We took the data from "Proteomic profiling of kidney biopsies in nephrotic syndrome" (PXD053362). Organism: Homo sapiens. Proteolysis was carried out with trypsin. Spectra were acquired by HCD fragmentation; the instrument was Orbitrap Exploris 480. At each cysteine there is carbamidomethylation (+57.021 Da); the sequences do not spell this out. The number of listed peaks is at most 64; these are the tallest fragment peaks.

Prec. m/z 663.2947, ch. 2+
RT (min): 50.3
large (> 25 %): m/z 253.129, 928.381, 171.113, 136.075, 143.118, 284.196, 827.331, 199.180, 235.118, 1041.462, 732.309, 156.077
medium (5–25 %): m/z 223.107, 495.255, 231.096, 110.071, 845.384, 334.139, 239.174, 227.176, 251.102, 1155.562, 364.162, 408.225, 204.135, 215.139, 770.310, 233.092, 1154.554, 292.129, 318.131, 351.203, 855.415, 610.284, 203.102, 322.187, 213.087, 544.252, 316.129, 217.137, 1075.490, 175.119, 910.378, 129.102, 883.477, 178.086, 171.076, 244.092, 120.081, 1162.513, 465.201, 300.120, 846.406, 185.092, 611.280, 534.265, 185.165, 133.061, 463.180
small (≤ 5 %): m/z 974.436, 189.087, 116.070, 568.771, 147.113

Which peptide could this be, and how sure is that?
{"YSTELGMYQPH": "99%"}

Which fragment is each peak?
m/z 110.07: imm H
m/z 136.08: imm Y
m/z 156.08: y1
m/z 223.11: a2
m/z 233.09: b2-H2O
m/z 235.12: y2-H2O
m/z 251.10: b2
m/z 253.13: y2
m/z 300.12: int STE-H2O
m/z 318.13: int STE
m/z 334.14: b3-H2O
m/z 364.16: y3-NH3
m/z 463.18: b4-H2O
m/z 544.25: y4
m/z 732.31: y6
m/z 845.38: y7
m/z 974.44: y8
m/z 1075.49: y9
m/z 1162.51: y10